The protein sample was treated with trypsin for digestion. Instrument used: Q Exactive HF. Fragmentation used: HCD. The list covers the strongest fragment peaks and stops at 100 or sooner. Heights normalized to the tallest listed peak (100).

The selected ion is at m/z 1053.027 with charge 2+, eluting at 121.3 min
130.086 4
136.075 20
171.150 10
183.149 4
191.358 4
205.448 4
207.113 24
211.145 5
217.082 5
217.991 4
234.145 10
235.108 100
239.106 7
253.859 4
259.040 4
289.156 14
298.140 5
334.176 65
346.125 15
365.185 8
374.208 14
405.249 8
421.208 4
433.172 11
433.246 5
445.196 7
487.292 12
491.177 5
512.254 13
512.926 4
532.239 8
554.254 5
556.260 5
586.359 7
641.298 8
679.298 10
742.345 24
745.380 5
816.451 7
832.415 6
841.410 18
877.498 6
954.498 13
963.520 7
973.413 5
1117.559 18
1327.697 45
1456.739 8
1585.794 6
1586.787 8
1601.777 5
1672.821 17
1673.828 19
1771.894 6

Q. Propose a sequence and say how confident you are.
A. YAVVSEEPIYIVTEFMSK, 0.99

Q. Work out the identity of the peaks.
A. 234.15 -> y2; 365.19 -> y3; 512.25 -> y4; 641.30 -> y5; 742.35 -> y6; 841.41 -> y7; 954.50 -> y8; 1117.56 -> y9; 1327.70 -> y11; 1456.74 -> y12; 1585.79 -> y13; 1672.82 -> y14; 1771.89 -> y15; 235.11 -> b2; 334.18 -> b3; 433.25 -> b4; 130.09 -> y1-NH3; 207.11 -> a2; 405.25 -> a4; 183.15 -> int. PI-CO; 211.15 -> int. PI; 217.08 -> int. SE; 346.13 -> int. SEE; 374.21 -> int. PIY; 445.20 -> int. VSEE; 487.29 -> int. PIYI; 586.36 -> int. PIYIV; 136.08 -> Imm-Y; 1586.79 -> y13 isotope; 1673.83 -> y14 isotope

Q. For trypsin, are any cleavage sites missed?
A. No site was missed.